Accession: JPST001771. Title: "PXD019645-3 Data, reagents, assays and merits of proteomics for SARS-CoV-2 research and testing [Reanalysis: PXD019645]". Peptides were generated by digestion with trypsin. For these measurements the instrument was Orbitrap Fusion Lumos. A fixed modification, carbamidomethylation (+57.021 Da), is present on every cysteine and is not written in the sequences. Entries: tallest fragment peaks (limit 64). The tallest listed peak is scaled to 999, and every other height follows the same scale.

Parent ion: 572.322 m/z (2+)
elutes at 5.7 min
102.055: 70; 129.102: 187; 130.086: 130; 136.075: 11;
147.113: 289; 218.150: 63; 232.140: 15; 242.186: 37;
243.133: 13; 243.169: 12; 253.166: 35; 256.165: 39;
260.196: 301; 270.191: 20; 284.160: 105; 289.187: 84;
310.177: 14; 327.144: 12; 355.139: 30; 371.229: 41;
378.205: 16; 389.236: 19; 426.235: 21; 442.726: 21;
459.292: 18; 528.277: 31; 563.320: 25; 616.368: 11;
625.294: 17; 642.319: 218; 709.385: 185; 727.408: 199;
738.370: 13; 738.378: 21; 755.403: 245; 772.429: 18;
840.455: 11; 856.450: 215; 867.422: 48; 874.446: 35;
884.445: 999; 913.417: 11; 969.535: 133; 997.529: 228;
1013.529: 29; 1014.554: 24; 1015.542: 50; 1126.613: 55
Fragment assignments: b7 at 884.445, y2 at 260.196, y1 at 147.113, b6 at 755.403, b8 at 997.529, b5 at 642.319, a7 at 856.450, a6 at 727.408, y1-H2O at 129.102, a8 at 969.535, y1-NH3 at 130.086, imm E at 102.055, b7-NH3 at 867.422, y3-H2O at 371.229, y2-H2O at 242.186, y7 at 874.446, b2-NH3 at 253.166, b4 at 528.277, y8-NH3 at 1013.529, precursor-H2O²⁺ at 563.320, b7²⁺ at 442.726, b6-NH3 at 738.378, b2 at 270.191, y3 at 389.236, b5-NH3 at 625.294, b6²⁺ at 378.205, internal LE at 243.133, y2-NH3 at 243.169, y5 at 616.368
Match: LREENLELK (prob. 0.99)
Formula: C49H86N14O17
Calculated monoisotopic mass: 1142.6295 Da
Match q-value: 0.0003
Neutral mass: 1142.629 Da
Residues whose order the peaks leave open: L1-R2